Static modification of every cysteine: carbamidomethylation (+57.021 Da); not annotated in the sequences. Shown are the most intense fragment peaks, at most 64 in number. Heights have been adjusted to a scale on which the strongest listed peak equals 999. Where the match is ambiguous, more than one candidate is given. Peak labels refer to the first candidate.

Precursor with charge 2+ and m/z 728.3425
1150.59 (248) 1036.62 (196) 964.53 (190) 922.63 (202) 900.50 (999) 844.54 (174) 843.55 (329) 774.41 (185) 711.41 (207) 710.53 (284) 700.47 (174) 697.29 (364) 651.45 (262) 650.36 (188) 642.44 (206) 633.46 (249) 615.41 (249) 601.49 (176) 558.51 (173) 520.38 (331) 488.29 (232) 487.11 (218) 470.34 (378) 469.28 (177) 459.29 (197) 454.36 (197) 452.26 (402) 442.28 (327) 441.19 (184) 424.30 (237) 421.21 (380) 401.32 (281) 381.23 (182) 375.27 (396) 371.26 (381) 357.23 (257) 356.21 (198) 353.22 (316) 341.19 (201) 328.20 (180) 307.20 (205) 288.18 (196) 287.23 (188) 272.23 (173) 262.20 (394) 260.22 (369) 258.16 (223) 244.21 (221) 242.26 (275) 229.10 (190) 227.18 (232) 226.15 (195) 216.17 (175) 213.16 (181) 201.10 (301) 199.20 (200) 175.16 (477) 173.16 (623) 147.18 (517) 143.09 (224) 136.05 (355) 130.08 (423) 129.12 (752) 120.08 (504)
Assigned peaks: y2 (262.20); y3 (375.27); y4 (488.29); y5 (651.45); y8 (922.63); y9 (1036.62); y10 (1150.59); b2 (175.16); y1-H2O (129.12); y2-H2O (244.21); y3-H2O (357.23); y4-H2O (470.34); y5-H2O (633.46); b3-H2O (288.18); y1 or a2 (147.18); Y immonium (136.05)
Possible identities:
1. SSMNNGDVYIIDK [secure, 99%]
PTMs: none | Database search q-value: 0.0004 | Protein: Gelsolin-like domain-containing protein (A0A913WVK9) | Residues: 192-204 | Organism: Exaiptasia diaphana | Neutral mass: 1454.670 Da

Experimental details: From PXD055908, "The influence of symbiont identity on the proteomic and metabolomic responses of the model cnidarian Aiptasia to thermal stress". The sample comes from Exaiptasia diaphana. Recorded for this sample: material: host tissue fraction (symbionts removed). The protease used was trypsin. The fragmentation method was HCD, and the measurements were made on Orbitrap Fusion Lumos. Fragment masses are of low resolution, good to about 0.5 m/z.